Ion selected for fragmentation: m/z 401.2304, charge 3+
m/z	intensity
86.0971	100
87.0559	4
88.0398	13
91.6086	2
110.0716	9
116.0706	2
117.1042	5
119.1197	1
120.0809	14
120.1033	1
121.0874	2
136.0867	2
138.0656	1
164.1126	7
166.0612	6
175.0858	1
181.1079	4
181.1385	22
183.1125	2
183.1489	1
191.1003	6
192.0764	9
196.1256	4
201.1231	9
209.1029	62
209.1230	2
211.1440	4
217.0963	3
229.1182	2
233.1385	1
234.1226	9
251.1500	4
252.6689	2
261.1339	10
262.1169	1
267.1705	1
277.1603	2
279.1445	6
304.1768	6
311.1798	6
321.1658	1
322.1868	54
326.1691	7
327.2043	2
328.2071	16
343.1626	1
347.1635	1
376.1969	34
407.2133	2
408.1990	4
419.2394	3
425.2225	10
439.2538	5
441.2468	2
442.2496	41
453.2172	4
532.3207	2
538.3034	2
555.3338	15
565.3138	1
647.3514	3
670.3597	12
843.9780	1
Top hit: AHLPLDINFR(+6.02), almost certain
Calculated monoisotopic mass: 1200.6711 Da | Precursor error: -1.4 ppm | Share of listed intensity explained: 79% | Bonds covered: 8 of 9 | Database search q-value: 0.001 | Protein: Laminin subunit alpha-4 (LAMA4, Q16363) | Protein positions: 1190-1199 | Organism: Homo sapiens | Residues the ladder does not order: A1-H2
Peak labels: [(181.14, "y1"), (328.21, "y2"), (442.25, "y3"), (555.33, "y4"), (670.36, "y5"), (209.10, "b2"), (322.19, "b3"), (419.24, "b4"), (532.32, "b5"), (647.35, "b6"), (164.11, "y1-NH3"), (311.18, "y2-NH3"), (425.22, "y3-NH3"), (538.30, "y4-NH3"), (304.18, "b3-H2O"), (181.11, "a2"), (183.15, "internal LP-CO"), (201.12, "internal LD-CO"), (211.14, "internal LP"), (229.12, "internal LD"), (234.12, "internal NF-CO"), (251.15, "internal HL"), (262.12, "internal NF"), (326.17, "internal PLD"), (343.16, "internal DIN"), (439.25, "internal LPLD"), (86.10, "L/I immonium"), (87.06, "N immonium"), (88.04, "D immonium"), (110.07, "H immonium"), (120.08, "F immonium")]

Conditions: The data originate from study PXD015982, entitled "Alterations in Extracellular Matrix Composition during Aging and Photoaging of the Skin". Derived from Homo sapiens. Sample conditions: material: skin, inner arm (sun-protected). Protein digestion was performed with trypsin. Data were collected on LTQ Orbitrap Velos.